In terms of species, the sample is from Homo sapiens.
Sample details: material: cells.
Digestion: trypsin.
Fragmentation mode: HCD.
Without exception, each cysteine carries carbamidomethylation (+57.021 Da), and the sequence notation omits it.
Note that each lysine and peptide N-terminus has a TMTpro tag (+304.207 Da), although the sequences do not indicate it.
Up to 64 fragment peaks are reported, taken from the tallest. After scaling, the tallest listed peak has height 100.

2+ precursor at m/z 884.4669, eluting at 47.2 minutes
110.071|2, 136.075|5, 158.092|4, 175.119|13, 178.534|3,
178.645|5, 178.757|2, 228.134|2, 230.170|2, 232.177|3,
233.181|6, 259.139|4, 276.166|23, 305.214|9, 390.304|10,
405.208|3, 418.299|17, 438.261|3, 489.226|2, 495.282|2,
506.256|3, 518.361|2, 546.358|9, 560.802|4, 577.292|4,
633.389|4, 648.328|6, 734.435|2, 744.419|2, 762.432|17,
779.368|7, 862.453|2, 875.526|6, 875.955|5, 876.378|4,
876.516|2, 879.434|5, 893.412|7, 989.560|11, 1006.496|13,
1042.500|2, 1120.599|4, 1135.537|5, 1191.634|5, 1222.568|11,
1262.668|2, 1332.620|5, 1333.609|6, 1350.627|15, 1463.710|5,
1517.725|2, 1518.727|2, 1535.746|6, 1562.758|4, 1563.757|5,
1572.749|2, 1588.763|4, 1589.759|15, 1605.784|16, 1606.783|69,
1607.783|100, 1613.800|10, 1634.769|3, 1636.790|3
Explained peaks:
mz,ion
276.166,y2
418.299,b1
762.432,b4
1350.627,y12
175.119,y1
1006.496,y9
1222.568,y11
989.560,b6
390.304,a1
546.358,b2
305.214,whole tag
779.368,y7
893.412,y8
1333.609,y12-NH3
648.328,y6
875.526,b5
1191.634,b8
1332.620,y12-H2O
875.955,precursor-NH3^2+
1135.537,y10
259.139,y2-NH3
577.292,y5
158.092,y1-NH3
633.389,b3
1120.599,b7
876.378,y8-NH3
506.256,y4
405.208,y3
734.435,a4
1262.668,b9
518.361,a2
489.226,y4-NH3
228.134,int(IN)
744.419,b4-H2O
Shortlist:
1) LQSEINMAATETR (very strong)
PTMs: only the fixed ones; Calculated mass: 1766.9157 Da; Matched intensity: 45%; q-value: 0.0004; Taxon: Homo sapiens; Neutral mass: 1766.919 Da